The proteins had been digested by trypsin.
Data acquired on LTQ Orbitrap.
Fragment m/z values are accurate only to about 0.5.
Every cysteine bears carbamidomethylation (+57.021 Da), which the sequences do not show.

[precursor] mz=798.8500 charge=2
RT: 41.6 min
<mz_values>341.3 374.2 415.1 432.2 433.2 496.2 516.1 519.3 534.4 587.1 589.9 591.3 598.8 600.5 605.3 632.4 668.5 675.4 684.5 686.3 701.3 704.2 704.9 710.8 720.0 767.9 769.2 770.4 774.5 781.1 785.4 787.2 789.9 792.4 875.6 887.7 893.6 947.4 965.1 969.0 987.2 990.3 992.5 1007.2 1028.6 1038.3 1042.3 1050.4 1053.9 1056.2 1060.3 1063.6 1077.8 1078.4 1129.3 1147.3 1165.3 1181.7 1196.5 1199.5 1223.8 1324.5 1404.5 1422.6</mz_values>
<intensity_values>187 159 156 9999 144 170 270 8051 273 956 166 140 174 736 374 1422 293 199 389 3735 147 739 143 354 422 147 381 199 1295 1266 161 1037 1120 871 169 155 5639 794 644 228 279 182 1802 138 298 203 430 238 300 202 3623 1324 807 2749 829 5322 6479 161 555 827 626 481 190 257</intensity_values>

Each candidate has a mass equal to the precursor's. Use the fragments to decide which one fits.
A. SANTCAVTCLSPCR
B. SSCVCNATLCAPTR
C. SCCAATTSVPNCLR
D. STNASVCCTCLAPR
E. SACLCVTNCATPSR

Pick A, SANTCAVTCLSPCR.

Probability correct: 99%
Peak labels:
  432.2 y_3
  519.3 y_4
  632.4 y_5
  792.4 y_6
  893.6 y_7
  992.5 y_8
  1063.6 y_9
  1223.8 y_10
  1324.5 y_11
  720.0 y_12++
  534.4 b_5
  605.3 b_6
  704.2 b_7
  1078.4 b_10
  1165.3 b_11
  1422.6 b_13
  774.5 y_6-H2O
  516.1 b_5-H2O
  587.1 b_6-H2O
  686.3 b_7-H2O
  787.2 b_8-H2O
  947.4 b_9-H2O
  1050.4 a_10
  789.9 parent-H2O++
  433.2 y_3 M+1